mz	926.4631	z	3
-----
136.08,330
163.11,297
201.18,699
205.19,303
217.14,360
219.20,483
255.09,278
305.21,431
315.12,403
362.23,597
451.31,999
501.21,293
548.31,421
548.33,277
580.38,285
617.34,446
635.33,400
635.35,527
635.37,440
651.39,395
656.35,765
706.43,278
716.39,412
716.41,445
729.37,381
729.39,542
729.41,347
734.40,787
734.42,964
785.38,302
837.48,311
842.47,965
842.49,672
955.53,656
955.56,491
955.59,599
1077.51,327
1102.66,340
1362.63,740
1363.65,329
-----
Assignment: (+304.21)-GWSVPSDSNFNPFNSWAEK(+304.21) (90%)
Modified residues: an iTRAQ 8-plex tag on the N-terminus and an iTRAQ 8-plex tag on K19; Theoretical neutral mass: 2776.3707 Da; Matched intensity: 30%; Cleavages seen: 7 of 18; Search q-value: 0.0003; Observed mass: 2776.367 Da; Residues the ladder does not order: P5-S15, A17-E18
Ions assigned: [(451.31, "y1"), (651.39, "y3"), (837.48, "y4"), (362.23, "b1"), (548.31, "b2"), (635.35, "b3"), (734.42, "b4"), (617.34, "b3-18"), (716.41, "b4-18"), (1363.65, "b10-18"), (305.21, "tag ion")]

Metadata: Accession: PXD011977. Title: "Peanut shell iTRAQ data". The sample material stems from Arachis hypogaea. Experimental condition: run type: fraction series; material: shell; extract: high-pH reversed-phase peptide fraction; itraq channels: mixed treatment conditions. Protein digestion was performed with trypsin. Instrument of acquisition: TripleTOF 5600.